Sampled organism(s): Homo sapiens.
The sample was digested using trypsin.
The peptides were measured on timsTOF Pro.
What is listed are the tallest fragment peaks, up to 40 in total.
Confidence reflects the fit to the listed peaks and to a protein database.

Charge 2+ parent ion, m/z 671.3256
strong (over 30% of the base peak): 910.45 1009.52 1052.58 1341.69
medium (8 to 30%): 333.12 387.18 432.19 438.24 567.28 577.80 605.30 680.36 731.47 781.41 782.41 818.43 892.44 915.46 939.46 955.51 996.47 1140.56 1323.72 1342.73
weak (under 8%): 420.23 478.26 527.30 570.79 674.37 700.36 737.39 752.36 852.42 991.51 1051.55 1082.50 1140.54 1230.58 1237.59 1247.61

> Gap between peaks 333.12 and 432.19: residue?
The gap comes to 99.07. The residue that fits is valine (V), residue mass 99.07.

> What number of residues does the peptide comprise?
A total of 11 residues.

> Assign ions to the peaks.
333.12 b(3) | 432.19 b(4) | 438.24 y(3) | 567.28 y(4) | 570.79 y(9)++ | 680.36 y(5) | 781.41 y(6) | 782.41 y(6) isotope | 892.44 y(7)-H2O | 910.45 y(7) | 991.51 y(8)-H2O | 1009.52 y(8) | 1140.56 y(9) | 1237.59 y(10)-NH3

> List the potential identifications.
{"SNMVETLEQYK": 0.99}

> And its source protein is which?
Receptor-type tyrosine-protein phosphatase T (PTPRT, O14522), residues 1418 to 1428.